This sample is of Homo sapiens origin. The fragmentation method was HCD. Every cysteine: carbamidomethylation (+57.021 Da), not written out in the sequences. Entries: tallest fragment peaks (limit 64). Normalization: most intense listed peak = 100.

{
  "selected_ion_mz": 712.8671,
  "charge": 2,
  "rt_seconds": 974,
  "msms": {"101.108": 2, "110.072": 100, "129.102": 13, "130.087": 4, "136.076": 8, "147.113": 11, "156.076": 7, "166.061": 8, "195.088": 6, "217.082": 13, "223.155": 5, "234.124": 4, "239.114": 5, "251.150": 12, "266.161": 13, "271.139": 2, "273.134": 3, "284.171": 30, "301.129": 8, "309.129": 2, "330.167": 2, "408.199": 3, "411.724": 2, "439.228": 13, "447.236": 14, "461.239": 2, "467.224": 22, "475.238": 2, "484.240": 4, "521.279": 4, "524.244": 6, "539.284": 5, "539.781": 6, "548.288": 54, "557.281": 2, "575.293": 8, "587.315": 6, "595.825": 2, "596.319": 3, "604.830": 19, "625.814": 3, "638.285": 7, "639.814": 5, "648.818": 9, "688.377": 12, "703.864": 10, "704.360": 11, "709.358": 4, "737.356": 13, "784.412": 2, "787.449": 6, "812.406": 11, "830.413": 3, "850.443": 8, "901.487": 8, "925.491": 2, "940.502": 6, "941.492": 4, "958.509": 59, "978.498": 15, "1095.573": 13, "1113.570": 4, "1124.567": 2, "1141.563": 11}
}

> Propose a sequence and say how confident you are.
  TDIHGNVLQYHK (prob. 0.99)

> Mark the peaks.
y1 (147.113) | y2 (284.171) | y3 (447.236) | y4 (575.293) | y5 (688.377) | y6 (787.449) | y7 (901.487) | y8 (958.509) | y9 (1095.573) | y9^2 (548.288) | y10^2 (604.830) | b2 (217.082) | b3 (330.167) | b4 (467.224) | b5 (524.244) | b6 (638.285) | b7 (737.356) | b8 (850.443) | b9 (978.498) | b10 (1141.563) | b11^2 (639.814) | y1-H2O (129.102) | y1-NH3 (130.087) | y2-H2O (266.161) | y4-H2O (557.281) | y8-NH3 (941.492) | y10-NH3^2 (596.319) | a4 (439.228) | a7 (709.358) | a10 (1113.570) | prec-H2O^2 (703.864) | prec-NH3^2 (704.360) | internal-HG (195.088) | internal-IH-CO (223.155) | internal-IH (251.150) | internal-GNV (271.139) | internal-YH-CO (273.134) | internal-YH (301.129) | internal-HGN (309.129) | internal-HGNV (408.199) | imm(K) (101.108) | imm(H) (110.072) | imm(Y) (136.076)